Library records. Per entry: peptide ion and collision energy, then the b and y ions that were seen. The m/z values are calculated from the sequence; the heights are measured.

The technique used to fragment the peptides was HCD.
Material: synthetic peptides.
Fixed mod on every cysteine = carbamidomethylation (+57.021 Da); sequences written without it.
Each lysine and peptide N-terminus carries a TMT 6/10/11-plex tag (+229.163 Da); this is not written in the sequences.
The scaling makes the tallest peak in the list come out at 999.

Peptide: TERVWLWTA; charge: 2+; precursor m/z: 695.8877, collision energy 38
191.1026 549 y2
331.2179 100 b1
358.2186 120 b4²⁺
377.1819 150 y3
451.2583 549 b5²⁺
460.2605 160 b2
507.8003 789 b6²⁺
600.8400 999 b7²⁺
616.3616 170 b3
651.3638 609 b8²⁺
715.4300 90 b4
901.5093 190 b5
931.5148 160 y7
1014.5934 430 b6
1060.5575 70 y8
1200.6727 130 b7

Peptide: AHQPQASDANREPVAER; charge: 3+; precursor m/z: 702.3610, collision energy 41
175.1190 999 y1
219.6367 50 b2²⁺
283.6660 330 b3²⁺
301.2073 709 b1
304.1616 70 y2
332.1924 70 b4²⁺
375.1987 130 y3
396.2217 220 b5²⁺
428.7354 40 y7²⁺
431.7403 50 b6²⁺
438.2662 939 b2
474.2671 50 y4
521.2755 749 y9²⁺
532.7698 90 b8²⁺
566.3248 949 b3
568.2883 20 b9²⁺
571.3198 809 y5
578.7889 30 y10²⁺
622.3049 50 y11²⁺
657.8235 50 y12²⁺
700.3624 200 y6
703.3604 50 b11²⁺
721.8528 40 y13²⁺
767.8817 80 b12²⁺
770.3792 639 y14²⁺
791.4362 70 b5
816.4080 40 b13²⁺
834.4084 80 y15²⁺
862.4733 30 b6
865.9422 50 b14²⁺
901.4608 30 b15²⁺
902.9379 120 y16²⁺
965.9821 130 b16²⁺
1041.5436 100 y9
1064.5322 120 b8
1249.6123 20 b10
1539.7510 40 y14

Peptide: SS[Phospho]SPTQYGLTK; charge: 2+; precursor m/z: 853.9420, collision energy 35
317.2022 390 b1
376.2757 999 y1
477.3234 500 y2
484.2006 100 b2
571.2326 60 b3
590.4075 150 y3
647.4290 480 y4
810.4922 330 y5
897.3917 30 b6
938.5508 90 y6
1039.5985 70 y7
1060.4550 30 b7
1136.6512 260 y8
1223.6833 130 y9

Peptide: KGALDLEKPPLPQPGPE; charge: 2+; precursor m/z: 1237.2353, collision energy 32
245.1132 180 y2
302.1347 90 y3
399.1874 879 y4
527.2460 10 y5
587.4281 150 b1
624.2988 300 y6
644.4496 30 b2
715.4867 40 b3
737.3828 20 y7
771.9948 500 b8²⁺
820.5211 200 b9²⁺
828.5707 60 b4
834.4356 30 y8
869.0475 20 b10²⁺
925.5895 969 b11²⁺
931.4883 619 y9
943.5977 380 b5
974.1159 30 b12²⁺
1038.1453 999 b13²⁺
1056.6818 50 b6
1086.6716 10 b14²⁺
1115.1824 150 b15²⁺
1185.7244 180 b7
1288.7462 50 y10
1530.8729 20 y12
1542.9823 280 b8
1640.0350 10 b9
1850.1719 60 b11

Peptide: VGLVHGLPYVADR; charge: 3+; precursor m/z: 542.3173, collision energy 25
175.1190 80 y1
360.6874 170 y6²⁺
361.1830 70 y3
368.2394 300 b5²⁺
396.7501 999 b6²⁺
417.2294 10 y7²⁺
453.2921 599 b7²⁺
460.2514 30 y4
499.3441 60 b3
501.8185 10 b8²⁺
514.2696 140 y9²⁺
583.3502 20 b9²⁺
598.4125 300 b4
623.3148 40 y5
632.8844 20 b10²⁺
720.3675 869 y6
725.9164 70 b12²⁺
792.4929 30 b6
833.4516 50 y7
890.4730 240 y8
905.5770 70 b7
1027.5320 20 y9

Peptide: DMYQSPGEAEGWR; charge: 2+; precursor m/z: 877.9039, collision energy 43
175.1190 390 y1
345.1971 999 b1
361.1983 40 y2
418.2197 390 y3
476.2376 460 b2
547.2623 40 y4
618.2994 210 y5
639.3010 320 b3
767.3596 260 b4
804.3635 20 y7
854.3915 130 b5
901.4163 120 y8
988.4483 60 y9
1008.4658 30 b7
1116.5068 20 y10
1137.5084 30 b8
1279.5702 30 y11
1410.6107 30 y12

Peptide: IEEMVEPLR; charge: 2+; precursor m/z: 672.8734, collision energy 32
175.1190 669 y1
288.2030 20 y2
343.2543 280 b1
385.2558 819 y3
472.2969 180 b2
514.2984 40 y4
601.3395 230 b3
613.3668 60 y5
732.3799 360 b4
744.4073 170 y6
831.4484 390 b5
873.4499 170 y7
960.4910 999 b6
1002.4924 370 y8
1057.5437 90 b7
1170.6278 220 b8

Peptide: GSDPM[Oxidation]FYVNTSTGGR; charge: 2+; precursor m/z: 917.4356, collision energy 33
175.1190 50 y1
287.1917 30 b1
289.1619 20 y3
374.2237 30 b2
390.2096 20 y4
477.2416 20 y5
489.2506 999 b3
578.2892 20 y6
586.3034 10 b4
692.3322 40 y7
733.3388 20 b5
791.4006 30 y8
880.4072 20 b6
954.4639 40 y9
1043.4706 20 b7
1101.5323 20 y10
1142.5389 10 b8
1345.6205 90 y12

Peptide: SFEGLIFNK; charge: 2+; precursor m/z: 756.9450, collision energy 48
317.2022 999 b1
376.2757 400 y1
464.2707 340 b2
490.3187 210 y2
593.3132 460 b3
637.3871 200 y3
650.3347 879 b4
750.4711 60 y4
763.4188 430 b5
876.5028 90 b6
920.5767 20 y6
1023.5712 10 b7

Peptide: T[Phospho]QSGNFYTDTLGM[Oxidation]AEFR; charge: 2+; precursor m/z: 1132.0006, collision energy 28
175.1190 300 y1
322.1874 659 y2
411.1842 999 b1
451.2299 120 y3
522.2671 160 y4
539.2428 190 b2
626.2748 130 b3
669.3025 50 y5
683.2963 110 b4
726.3239 230 y6
797.3392 190 b5
839.4080 70 y7
940.4557 869 y8
944.4077 160 b6
1055.4827 220 y9
1107.4709 210 b7
1156.5303 220 y10
1319.5936 180 y11
1323.5455 509 b9
1466.6620 100 y12
1537.6774 80 b11
1580.7050 70 y13
1637.7264 120 y14

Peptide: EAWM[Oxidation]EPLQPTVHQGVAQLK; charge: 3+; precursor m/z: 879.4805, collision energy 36
359.2128 246 b1
376.2757 616 y1
430.2499 246 b2
489.3598 342 y2
555.3351 205 y8²⁺
616.3292 233 b3
617.4184 233 y3
688.4555 739 y4
703.9195 164 y11²⁺
787.5239 150 y5
844.5453 999 y6
892.4072 807 b5
972.6039 602 y7
1074.5409 178 b17²⁺
1102.5441 315 b7
1109.6628 410 y8
1208.7313 123 y9
1230.6027 315 b8
1406.8317 301 y11

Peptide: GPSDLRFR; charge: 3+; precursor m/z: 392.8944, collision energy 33
175.1190 40 y1
239.6479 10 y3²⁺
287.1917 50 b1
296.1899 999 y4²⁺
322.1874 40 y2
471.2765 10 b3
586.3034 130 b4